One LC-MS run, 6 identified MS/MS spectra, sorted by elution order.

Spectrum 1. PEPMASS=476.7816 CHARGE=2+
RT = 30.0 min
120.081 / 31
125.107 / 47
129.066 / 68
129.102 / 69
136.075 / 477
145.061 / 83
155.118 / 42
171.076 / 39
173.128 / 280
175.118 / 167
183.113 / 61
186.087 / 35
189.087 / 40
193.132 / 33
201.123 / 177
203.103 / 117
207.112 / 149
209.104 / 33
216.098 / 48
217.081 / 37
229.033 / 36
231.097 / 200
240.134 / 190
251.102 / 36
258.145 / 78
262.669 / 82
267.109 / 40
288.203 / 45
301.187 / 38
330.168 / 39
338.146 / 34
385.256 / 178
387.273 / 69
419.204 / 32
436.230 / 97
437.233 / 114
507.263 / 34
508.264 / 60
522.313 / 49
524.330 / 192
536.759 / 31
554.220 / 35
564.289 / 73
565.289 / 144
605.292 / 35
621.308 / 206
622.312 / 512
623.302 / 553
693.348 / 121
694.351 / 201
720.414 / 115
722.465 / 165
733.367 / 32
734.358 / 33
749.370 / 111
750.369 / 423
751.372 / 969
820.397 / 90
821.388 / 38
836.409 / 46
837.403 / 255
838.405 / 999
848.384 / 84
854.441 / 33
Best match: TEVVHVIR
Posterior probability: 0.90
Error: -1.6 ppm
Explained intensity: 12%
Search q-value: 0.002
Peak assignments:
y1	175.118
a2	203.103
b2	231.097
y4^2+	262.669
y2	288.203
b3	330.168
y3	387.273
y4	524.330
y6	722.465
Probable co-eluting peptide: LSGAGGAGGFR [z=2] - b2 201.123, b3 258.145, y4 436.230, y6 564.289, y7 621.308, y9 749.370

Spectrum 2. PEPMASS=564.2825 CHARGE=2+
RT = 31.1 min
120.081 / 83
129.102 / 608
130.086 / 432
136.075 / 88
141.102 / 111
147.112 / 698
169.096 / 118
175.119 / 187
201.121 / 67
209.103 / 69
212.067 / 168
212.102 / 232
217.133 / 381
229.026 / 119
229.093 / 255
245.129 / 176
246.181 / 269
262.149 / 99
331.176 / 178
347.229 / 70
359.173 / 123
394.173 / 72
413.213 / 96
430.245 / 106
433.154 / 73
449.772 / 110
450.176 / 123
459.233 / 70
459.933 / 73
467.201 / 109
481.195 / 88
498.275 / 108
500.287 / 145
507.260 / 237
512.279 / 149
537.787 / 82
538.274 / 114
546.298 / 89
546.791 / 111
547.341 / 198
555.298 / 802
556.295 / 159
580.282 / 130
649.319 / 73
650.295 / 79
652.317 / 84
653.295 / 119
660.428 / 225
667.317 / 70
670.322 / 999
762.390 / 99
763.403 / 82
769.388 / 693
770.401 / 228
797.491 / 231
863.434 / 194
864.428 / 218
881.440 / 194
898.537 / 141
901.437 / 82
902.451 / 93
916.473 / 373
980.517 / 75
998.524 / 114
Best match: GGPFVDGVHSR
Posterior probability: 0.99
Error: -1.3 ppm
Explained intensity: 38%
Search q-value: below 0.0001
Peak assignments:
immonium F	120.081
y1	175.119
b3	212.102
y2-17	245.129
y2	262.149
a4	331.176
b4	359.173
y4	498.275
y9^2+	507.260
y5-17	538.274
y5	555.298
y6-18	652.317
y6-17	653.295
y6	670.322
y7	769.388
y8	916.473

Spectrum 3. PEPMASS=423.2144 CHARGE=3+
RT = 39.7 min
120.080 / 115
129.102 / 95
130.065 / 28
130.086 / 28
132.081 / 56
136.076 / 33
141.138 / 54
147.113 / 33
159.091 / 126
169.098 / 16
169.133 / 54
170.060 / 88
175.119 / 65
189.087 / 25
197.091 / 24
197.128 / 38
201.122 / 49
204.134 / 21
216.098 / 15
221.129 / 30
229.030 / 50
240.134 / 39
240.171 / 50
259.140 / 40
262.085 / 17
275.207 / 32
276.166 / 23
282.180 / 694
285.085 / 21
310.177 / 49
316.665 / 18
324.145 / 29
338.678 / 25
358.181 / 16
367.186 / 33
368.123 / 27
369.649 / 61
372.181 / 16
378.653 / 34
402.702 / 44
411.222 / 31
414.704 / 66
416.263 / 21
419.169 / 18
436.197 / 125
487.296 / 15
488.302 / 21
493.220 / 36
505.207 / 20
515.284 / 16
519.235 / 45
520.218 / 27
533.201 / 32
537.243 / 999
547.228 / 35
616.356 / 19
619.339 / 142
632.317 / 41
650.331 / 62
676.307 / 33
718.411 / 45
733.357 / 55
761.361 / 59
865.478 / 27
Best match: WDTFVSQEKK
Posterior probability: 0.90
Error: -2.4 ppm
Explained intensity: 16%
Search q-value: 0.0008
Peak assignments:
immonium F	120.080
y1-18	129.102
y1-17	130.086
y1	147.113
immonium W	159.091
y2	275.207
y5^2+	310.177
y4-17	515.284
y5	619.339
y6	718.411
y7	865.478

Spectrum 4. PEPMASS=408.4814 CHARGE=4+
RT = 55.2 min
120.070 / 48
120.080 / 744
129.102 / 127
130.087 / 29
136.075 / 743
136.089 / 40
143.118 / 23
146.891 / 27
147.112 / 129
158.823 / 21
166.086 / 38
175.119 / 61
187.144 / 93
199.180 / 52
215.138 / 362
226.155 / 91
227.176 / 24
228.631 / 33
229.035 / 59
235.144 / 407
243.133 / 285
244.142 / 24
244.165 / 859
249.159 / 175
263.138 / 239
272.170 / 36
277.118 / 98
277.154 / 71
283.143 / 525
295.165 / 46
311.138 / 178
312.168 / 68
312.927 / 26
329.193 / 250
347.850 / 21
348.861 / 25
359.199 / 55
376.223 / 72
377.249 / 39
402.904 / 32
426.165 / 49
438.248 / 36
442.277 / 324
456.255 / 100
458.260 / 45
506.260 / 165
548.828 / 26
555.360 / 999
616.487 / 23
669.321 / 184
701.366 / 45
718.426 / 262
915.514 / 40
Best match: TIIIHHEAIFPSPR
Posterior probability: 0.90
Error: -1.6 ppm
Explained intensity: 19%
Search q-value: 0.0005
Peak assignments:
immonium F	120.080
y1	175.119
a2	187.144
b2	215.138
y4^2+	228.631
y2	272.170
y3	359.199
y4-18	438.248
y4	456.255
b8^2+	458.260
b8	915.514

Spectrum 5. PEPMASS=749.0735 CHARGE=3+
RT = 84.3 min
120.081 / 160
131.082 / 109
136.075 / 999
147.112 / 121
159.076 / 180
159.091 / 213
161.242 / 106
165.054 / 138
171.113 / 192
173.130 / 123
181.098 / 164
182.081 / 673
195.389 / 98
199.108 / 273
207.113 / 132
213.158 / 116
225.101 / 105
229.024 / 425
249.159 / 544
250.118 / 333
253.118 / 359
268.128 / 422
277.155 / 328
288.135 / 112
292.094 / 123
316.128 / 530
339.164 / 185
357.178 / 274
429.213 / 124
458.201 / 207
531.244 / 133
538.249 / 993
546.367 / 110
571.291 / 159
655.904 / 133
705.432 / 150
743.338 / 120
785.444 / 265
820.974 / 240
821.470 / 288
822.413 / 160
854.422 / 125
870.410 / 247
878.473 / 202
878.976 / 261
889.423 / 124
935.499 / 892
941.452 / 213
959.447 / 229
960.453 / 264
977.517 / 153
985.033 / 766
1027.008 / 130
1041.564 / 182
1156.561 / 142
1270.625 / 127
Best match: YLVNDAC[Carbamidomethyl]VLAGRPLVSASALR
Posterior probability: 0.90
Error: -2.8 ppm
Explained intensity: 36%
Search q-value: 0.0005
Peak assignments:
immonium Y	136.075
a2	249.159
b2	277.155
y13^2+	655.904
y14^2+	705.432
y15^2+	785.444
y16^2+	820.974
y16^2+ isotope	821.470
y17^2+	878.473
y17^2+ isotope	878.976
y18^2+	935.499
y19^2+	985.033
y20^2+	1041.564

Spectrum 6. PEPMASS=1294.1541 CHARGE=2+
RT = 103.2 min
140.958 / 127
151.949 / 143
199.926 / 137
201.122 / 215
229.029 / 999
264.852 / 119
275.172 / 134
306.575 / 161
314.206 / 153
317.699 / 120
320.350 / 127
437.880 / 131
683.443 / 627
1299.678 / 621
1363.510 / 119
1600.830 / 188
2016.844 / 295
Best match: SILIDESTQATEPEC[Carbamidomethyl]MVPVVLGAK
Posterior probability: 0.90
Error: +0.6 ppm
Explained intensity: 40%
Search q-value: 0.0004
Peak assignments:
b2	201.122
y3	275.172
b3	314.206
y7	683.443
y12	1299.678

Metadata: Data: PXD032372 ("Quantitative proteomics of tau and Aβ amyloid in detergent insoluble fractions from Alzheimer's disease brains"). Sample source (organism): Homo sapiens. Conditions of this sample: material: frontal cortex; clinical group: Alzheimer's disease. Proteins were subjected to digestion with trypsin. Measured on Orbitrap Eclipse (HCD).